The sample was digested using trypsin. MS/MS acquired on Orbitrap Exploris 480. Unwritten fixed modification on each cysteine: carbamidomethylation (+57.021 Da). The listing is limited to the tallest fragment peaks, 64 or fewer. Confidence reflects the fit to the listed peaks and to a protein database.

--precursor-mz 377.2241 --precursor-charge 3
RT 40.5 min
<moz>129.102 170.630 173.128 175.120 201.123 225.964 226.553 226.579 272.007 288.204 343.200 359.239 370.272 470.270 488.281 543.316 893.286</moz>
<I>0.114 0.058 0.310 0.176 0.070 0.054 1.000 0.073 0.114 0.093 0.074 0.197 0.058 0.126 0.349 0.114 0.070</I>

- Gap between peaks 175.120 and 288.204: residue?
  With a residue mass of 113.084, leucine or isoleucine (L/I) matches the gap of 113.084.

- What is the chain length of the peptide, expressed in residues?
  10 residues in total.

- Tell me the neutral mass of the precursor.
  A neutral mass of 1128.650 Da follows from (m/z − 1.00728) × 3.

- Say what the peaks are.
  175.120: y_1 | 288.204: y_2 | 359.239: y_3 | 488.281: y_4 | 201.123: b_2 | 543.316: b_5 | 470.270: y_4-18 | 173.128: a_2 | 343.200: VKD internal

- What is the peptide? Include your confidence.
  TVKDVVEAIR (0.99)

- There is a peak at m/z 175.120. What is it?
  The ion y_1 accounts for m/z 175.120: the last residue (R), charge 1+.

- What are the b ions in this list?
  b2 and b5.